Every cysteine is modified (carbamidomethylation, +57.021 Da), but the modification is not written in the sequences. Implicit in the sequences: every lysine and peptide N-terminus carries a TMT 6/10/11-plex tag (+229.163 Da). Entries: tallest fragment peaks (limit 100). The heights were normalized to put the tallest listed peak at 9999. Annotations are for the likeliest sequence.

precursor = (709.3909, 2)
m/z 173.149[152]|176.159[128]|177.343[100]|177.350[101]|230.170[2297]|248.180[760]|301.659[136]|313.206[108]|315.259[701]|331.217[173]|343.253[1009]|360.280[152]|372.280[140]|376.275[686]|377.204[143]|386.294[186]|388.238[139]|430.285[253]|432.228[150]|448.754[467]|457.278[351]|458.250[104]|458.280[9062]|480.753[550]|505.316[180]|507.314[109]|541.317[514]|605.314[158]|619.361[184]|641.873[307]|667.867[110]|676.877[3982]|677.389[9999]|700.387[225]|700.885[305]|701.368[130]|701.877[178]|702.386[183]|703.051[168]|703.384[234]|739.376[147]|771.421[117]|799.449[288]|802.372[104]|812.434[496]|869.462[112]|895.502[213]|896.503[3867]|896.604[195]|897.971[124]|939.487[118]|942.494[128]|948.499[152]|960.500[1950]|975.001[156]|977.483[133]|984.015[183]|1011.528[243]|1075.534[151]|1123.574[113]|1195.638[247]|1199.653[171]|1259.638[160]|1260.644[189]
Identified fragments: cleaved tag = 230.170 | a1 = 315.259 | b1 = 343.253 | y1 = 376.275 | a2 = 430.285 | y5++ = 432.228 | y6-CH4SO++ = 448.754 | b2 = 458.280 | y6++ = 480.753 | y2 = 505.316 | y3 = 619.361 | prec-CH4SO++ = 677.389 | prec-H2O++ = 700.387 | prec-H2O++ 13C = 700.885 | y5-CH4SO = 799.449 | y6-CH4SO = 896.503 | y6-H2O = 942.494 | y6 = 960.500 | y7-CH4SO = 1011.528 | y7 = 1075.534
Candidates:
1) IDPPM[Oxidation]NEK [firm]
Modified residues: oxidation on M5
Formula: C56[13C]8H106N12[15N]2O19S
Matched intensity: 73%
Cleavages seen: 6 of 7
From protein: (Fe-S)-binding protein (DQK91_17340, A0A6P1ZEM3)
Residues: 238-245
Species: Oceanidesulfovibrio marinus
Measured neutral mass: 1416.767 Da

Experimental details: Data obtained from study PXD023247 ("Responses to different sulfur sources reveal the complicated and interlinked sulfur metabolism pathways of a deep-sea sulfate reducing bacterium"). Source organism: Oceanidesulfovibrio marinus. Digestion was done with trypsin. Fragmentation by HCD; spectra measured on Q Exactive Plus.